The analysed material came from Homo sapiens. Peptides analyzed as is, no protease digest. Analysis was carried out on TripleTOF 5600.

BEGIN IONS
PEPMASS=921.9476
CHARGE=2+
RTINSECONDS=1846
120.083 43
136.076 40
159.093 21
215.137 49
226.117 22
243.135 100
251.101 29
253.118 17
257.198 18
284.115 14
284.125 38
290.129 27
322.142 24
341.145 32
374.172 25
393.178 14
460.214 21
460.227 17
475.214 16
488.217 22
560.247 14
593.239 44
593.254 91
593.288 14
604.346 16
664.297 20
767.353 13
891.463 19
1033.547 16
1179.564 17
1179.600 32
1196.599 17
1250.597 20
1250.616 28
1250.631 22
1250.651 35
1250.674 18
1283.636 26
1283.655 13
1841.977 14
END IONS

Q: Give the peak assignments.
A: y2 (253.118), y6 (593.254), y7 (664.297), y9 (891.463), y11 (1033.547), y12 (1196.599), y13 (1283.636), b2 (243.135), b3 (374.172), b4 (560.247), b10 (1179.600), b11 (1250.631), y12-NH3 (1179.564), a2 (215.137), int. PAD (284.125), int. SYA (322.142), int. PADG (341.145), int. SYAA (393.178), int. PADGF (488.217), imm F (120.083), imm Y (136.076), imm W (159.093)

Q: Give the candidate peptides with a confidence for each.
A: IEMWSYAAKVAPADGFS
Confidence: 0.99